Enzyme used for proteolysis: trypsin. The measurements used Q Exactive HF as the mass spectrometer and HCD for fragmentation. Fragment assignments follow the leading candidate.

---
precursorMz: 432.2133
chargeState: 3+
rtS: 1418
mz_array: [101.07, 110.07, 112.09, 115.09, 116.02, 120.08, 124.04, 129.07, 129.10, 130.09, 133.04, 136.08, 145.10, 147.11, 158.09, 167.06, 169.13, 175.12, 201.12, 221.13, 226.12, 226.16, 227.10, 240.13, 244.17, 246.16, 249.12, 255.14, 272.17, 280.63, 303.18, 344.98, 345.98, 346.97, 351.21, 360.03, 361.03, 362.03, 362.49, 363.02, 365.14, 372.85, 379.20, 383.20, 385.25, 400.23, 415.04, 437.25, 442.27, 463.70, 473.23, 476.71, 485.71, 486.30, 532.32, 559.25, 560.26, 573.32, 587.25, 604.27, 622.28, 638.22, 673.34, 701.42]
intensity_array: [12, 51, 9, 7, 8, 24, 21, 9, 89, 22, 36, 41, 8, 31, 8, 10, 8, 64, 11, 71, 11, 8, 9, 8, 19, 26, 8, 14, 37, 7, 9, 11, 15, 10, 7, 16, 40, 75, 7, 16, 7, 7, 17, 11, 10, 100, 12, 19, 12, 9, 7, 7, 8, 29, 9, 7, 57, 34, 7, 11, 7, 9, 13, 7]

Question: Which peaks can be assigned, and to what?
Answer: 175.12 (y1); 303.18 (y2); 400.23 (y3); 560.26 (y4); 280.63 (y4 2+); 673.34 (y5); 622.28 (b5); 158.09 (y1-NH3); 383.20 (y3-NH3); 240.13 (b2-H2O); 604.27 (b5-H2O); 101.07 (imm. Q); 112.09 (imm. R-NH3); 133.04 (imm. C(cam)); 136.08 (imm. Y)

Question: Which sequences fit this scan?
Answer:
* EKNSYIC[+57.0215]PQR: 99%

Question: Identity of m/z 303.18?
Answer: It is y2 at m/z 303.18: the last 2 residues (QR), charge 1+.

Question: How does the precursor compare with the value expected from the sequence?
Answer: Error +3.5 ppm vs. calculated m/z 432.2118.

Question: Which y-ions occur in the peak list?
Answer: y1, y2, y3, y4 and y5.

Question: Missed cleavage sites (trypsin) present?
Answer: It contains 1, located after K2.